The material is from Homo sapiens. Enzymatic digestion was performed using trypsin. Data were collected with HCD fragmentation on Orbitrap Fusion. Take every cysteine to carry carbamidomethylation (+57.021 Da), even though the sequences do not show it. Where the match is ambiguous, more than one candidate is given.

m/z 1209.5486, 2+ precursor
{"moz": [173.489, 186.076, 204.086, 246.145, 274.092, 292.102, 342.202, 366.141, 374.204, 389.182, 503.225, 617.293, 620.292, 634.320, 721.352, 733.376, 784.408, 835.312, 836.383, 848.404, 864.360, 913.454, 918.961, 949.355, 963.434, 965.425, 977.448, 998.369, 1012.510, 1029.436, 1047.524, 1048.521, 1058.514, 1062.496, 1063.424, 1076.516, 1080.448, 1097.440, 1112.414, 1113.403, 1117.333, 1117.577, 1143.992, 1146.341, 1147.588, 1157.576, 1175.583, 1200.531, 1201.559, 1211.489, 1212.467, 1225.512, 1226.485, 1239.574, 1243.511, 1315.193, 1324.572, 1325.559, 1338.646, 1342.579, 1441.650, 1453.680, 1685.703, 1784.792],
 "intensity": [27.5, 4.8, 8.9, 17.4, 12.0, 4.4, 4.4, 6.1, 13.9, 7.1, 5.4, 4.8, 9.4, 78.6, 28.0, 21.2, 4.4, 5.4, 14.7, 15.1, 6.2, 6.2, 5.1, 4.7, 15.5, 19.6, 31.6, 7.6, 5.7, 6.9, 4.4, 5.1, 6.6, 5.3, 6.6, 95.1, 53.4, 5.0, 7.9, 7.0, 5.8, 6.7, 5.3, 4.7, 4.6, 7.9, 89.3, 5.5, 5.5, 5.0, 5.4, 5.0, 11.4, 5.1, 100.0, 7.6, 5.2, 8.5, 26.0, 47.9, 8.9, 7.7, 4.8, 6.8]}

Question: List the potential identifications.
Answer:
- LVEYDIDEVVYDEDSPYQNI (secure, 99%)

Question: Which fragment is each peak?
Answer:
y2 246.145
y3 374.204
y5 634.320
y6 721.352
y7 836.383
y8 965.425
y9 1080.448
y10 1243.511
y11 1342.579
y12 1441.650
b3 342.202
b5 620.292
b6 733.376
b7 848.404
b8 977.448
b9 1076.516
b10 1175.583
b11 1338.646
b12 1453.680
b15 1784.792
y5-17 617.293
y9-17 1063.424
y10-18 1225.512
y10-17 1226.485
y11-18 1324.572
y11-17 1325.559
b9-18 1058.514
b10-18 1157.576
a9 1048.521
a10 1147.588
int PYQ 389.182
int PYQN 503.225